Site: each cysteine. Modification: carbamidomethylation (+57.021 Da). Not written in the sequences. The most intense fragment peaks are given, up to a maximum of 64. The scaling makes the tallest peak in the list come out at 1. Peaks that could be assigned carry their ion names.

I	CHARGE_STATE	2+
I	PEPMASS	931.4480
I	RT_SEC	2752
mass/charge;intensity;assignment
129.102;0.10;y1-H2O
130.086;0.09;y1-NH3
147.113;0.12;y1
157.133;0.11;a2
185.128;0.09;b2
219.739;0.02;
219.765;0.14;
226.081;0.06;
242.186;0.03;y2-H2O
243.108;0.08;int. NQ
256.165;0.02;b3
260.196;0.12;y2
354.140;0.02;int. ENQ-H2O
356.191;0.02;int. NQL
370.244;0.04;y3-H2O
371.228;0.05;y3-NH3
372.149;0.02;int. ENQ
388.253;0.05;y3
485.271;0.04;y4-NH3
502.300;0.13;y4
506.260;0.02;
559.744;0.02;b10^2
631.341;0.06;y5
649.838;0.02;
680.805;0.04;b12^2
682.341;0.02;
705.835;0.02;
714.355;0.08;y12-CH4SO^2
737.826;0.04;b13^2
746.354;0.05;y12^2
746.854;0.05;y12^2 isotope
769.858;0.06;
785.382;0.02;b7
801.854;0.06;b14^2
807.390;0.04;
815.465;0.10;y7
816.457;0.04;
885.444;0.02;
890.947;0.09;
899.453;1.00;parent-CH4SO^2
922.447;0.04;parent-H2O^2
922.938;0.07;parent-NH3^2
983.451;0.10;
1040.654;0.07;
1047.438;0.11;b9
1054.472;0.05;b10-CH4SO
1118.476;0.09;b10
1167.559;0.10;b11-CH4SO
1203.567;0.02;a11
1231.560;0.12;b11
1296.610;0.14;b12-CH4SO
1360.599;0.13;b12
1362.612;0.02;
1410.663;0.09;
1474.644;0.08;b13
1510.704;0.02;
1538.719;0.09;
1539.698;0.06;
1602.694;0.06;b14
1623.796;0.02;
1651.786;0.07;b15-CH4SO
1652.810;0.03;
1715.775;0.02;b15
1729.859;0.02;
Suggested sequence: ALADEERM[Oxidation]DALENQLK (0.99)
Elemental formula: C76H128N22O30S; Error: -3.9 ppm; Intensity explained: 78%; Cleavages seen: 11 of 15; Measured neutral mass: 1860.881 Da

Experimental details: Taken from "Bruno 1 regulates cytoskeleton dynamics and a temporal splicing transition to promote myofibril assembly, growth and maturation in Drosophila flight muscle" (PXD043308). Sample organism: Drosophila melanogaster. Sample details: material: flight muscle. Digested with trypsin. The mass spectrometer used was Q Exactive HF, with HCD as the fragmentation method.